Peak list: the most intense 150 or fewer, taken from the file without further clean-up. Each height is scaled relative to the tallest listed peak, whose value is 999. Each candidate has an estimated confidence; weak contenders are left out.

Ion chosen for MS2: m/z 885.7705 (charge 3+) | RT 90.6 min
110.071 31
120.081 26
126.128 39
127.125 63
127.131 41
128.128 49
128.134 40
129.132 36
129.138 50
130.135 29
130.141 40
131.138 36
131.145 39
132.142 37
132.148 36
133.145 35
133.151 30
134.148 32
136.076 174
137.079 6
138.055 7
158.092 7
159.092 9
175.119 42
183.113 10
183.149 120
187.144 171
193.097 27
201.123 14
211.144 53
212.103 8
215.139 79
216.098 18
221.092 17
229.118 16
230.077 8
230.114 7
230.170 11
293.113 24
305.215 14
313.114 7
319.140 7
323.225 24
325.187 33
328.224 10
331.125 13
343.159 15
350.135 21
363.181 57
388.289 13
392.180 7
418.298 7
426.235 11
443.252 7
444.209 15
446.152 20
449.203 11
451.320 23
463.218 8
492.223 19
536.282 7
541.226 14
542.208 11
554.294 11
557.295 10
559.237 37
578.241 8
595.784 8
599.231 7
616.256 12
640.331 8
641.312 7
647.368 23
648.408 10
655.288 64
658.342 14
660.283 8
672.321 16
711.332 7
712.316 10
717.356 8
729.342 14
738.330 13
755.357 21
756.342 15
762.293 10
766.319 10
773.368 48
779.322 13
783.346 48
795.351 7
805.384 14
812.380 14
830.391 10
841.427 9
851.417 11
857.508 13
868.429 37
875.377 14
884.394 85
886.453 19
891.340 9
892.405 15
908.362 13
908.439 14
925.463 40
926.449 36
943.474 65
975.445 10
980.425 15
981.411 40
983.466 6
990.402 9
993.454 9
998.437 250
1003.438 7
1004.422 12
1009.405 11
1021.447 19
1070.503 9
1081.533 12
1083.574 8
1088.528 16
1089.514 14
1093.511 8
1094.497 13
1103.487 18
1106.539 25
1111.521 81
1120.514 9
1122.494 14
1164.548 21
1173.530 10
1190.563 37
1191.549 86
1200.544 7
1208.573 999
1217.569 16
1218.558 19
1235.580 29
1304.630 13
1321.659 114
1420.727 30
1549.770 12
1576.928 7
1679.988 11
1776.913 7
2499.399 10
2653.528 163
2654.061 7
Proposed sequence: TIIDNTDLGYEVLPINTQYEGMR 0.99
Theoretical neutral mass: 2654.2898 Da; Mass error: -0.0 ppm; Share of listed intensity explained: 79%; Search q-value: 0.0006; Source protein: Mitochondrial outer membrane protein SLC25A46 (Slc25a46, Q5EB62); Taxon: Rattus norvegicus; Measured neutral mass: 2654.290 Da
Peak identities: 126.13 reporter | 127.13 reporter | 127.13 reporter | 128.13 reporter | 128.13 reporter | 129.13 reporter | 129.14 reporter | 130.14 reporter | 130.14 reporter | 131.14 reporter | 131.15 reporter | 132.14 reporter | 132.15 reporter | 133.15 reporter | 133.15 reporter | 134.15 reporter | 136.08 imm(Y) | 137.08 imm(Y) 13C | 158.09 y1-17 | 175.12 y1 | 183.15 LP-28 internal | 187.14 a2 | 193.10 GY-28 internal | 201.12 ID-28 internal | 211.14 LP internal | 212.10 TQ-18 internal | 215.14 b2 | 216.10 NT internal | 221.09 GY internal | 229.12 ID internal | 230.08 DN internal | 230.11 TQ internal | 293.11 YE internal | 313.11 DNT-18 internal | 319.14 y5-18^2 | 325.19 PIN internal | 328.22 b3 | 331.13 DNT internal | 343.16 IDN internal | 350.14 GYE internal | 363.18 y3 | 392.18 y6^2 | 426.24 PINT internal | 443.25 b4 | 444.21 IDNT internal | 446.15 DNTD internal | 449.20 DLGY internal | 463.22 LGYE internal | 492.22 y4 | 554.29 PINTQ internal | 557.30 b5 | 595.78 y10-18^2 | 640.33 b6-18 | 641.31 b6-17 | 655.29 y5 | 658.34 b6 | 717.36 PINTQY internal | 755.36 b7-18 | 756.34 b7-17 | 766.32 y6-17 | 773.37 b7 | 783.35 y6 | 925.46 b9-18 | 926.45 b9-17 | 943.47 b9 | 980.43 y8-18 | 981.41 y8-17 | 998.44 y8 | 1088.53 b10-18 | 1089.51 b10-17 | 1093.51 y9-18 | 1094.50 y9-17 | 1106.54 b10 | 1111.52 y9 | 1164.55 y20^2 | 1190.56 y10-18 | 1191.55 y10-17 | 1208.57 y10 | 1217.57 b11-18 | 1218.56 b11-17 | 1235.58 b11 | 1304.63 y11-17 | 1321.66 y11 | 1420.73 y12 | 1549.77 y13

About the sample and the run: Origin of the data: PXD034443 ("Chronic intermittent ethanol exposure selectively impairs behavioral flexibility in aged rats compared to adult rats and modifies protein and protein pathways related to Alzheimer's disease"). Derived from Rattus norvegicus. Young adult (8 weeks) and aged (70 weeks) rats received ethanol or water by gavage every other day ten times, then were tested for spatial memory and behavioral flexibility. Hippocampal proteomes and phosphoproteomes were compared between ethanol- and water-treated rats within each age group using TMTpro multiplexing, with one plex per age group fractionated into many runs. Sample details: material: hippocampus; time: young adult (8 weeks old at start); tmt mix: ethanol gavage and water gavage rats; fraction: 13. The sample was digested using trypsin. Recorded on Q Exactive HF.